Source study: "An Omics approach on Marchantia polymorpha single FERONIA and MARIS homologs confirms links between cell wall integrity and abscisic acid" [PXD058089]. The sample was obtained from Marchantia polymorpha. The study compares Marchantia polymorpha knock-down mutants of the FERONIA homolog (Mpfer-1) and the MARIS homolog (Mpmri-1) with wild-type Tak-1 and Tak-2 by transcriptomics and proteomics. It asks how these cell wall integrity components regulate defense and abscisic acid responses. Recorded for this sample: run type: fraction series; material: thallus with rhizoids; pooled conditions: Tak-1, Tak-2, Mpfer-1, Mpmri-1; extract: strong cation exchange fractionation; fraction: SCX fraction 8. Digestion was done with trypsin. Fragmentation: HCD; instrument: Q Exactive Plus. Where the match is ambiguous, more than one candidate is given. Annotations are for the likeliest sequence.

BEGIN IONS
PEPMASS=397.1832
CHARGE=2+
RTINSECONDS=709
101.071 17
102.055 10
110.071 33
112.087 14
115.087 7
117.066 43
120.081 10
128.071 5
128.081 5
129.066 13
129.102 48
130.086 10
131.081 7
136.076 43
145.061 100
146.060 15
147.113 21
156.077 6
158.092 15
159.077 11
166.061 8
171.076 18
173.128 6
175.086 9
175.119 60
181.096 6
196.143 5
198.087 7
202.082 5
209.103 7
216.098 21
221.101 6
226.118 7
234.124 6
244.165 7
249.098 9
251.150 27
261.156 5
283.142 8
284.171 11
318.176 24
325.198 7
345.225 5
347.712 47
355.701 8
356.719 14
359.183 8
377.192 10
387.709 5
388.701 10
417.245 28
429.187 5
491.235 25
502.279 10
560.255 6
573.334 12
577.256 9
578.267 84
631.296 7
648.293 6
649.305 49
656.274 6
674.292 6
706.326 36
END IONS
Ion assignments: 175.119 [y1 +R], 377.192 [y2 +W(+15.99)], 491.235 [y3 +N], 578.267 [y4 +S], 649.305 [y5 +A], 706.326 [y6 +G], 145.061 [b2 +SG], 216.098 [b3 +A], 158.092 [y1-17], 359.183 [y2-18], 560.255 [y4-18], 631.296 [y5-18], 198.087 [b3-18], 117.066 [a2], 101.071 [internal-GA-28], 129.066 [internal-GA], 131.081 [internal-AS-28], 159.077 [internal-AS], 202.082 [internal-SN], 112.087 [immonium R-17]
Top hit: SGASNW(+15.99)R
ID confidence: 90%
Modified residues: oxidation on W6; Molecular formula: C32H48N12O12; Precursor mass error: +0.5 ppm; Matched intensity: 49%; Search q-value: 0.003; Source protein: RRM domain-containing protein (AXG93_2415s1390, A0A176VUT7); Precursor neutral mass: 792.352 Da